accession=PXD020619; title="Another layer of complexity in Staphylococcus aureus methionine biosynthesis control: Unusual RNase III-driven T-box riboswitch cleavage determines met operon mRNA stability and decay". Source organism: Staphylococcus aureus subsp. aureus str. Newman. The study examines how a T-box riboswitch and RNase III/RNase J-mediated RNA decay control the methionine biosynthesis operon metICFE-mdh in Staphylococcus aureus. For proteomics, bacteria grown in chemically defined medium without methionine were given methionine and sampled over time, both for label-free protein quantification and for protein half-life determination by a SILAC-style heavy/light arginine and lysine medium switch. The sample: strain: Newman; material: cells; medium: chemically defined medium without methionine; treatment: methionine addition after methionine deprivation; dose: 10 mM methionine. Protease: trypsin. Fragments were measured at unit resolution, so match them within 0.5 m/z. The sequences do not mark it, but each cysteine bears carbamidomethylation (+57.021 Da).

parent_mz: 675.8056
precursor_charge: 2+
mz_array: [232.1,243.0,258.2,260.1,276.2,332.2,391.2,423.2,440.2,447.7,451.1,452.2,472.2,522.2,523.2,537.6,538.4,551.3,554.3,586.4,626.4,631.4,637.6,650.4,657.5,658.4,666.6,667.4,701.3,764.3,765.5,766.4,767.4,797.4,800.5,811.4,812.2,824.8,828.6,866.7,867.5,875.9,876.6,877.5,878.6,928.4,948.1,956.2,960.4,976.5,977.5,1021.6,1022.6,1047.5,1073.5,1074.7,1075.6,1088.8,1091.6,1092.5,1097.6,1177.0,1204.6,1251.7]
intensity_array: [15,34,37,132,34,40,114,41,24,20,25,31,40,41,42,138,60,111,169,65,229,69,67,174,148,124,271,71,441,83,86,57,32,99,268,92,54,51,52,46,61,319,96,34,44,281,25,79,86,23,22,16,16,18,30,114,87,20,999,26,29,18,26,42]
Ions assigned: 276.2 y2 | 391.2 y3 | 554.3 y4 | 701.3 y5 | 800.5 y6 | 928.4 y7 | 1091.6 y8 | 1251.7 y9 | 626.4 y9^2+ | 260.1 b2 | 423.2 b3 | 551.3 b4 | 650.4 b5 | 797.4 b6 | 960.4 b7 | 1204.6 b9 | 258.2 y2-H2O | 1073.5 y8-H2O | 232.1 a2 | 523.2 a4 | 1047.5 a8 | 666.6 p-H2O^2+ | 1092.5 y8 isotope
Ranked matches: {"VCYQVFYDEK": "very strong"}
Formula: C62H87N13O19S
Precursor mass error: +0.3 ppm
Bonds covered: 9 of 9
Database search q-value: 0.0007
From protein: Glycosyl transferase, group 1 family protein (NWMN_0906, A0A0H3K7W9)
Species: Staphylococcus aureus
Precursor neutral mass: 1349.597 Da
Order taken from the database: none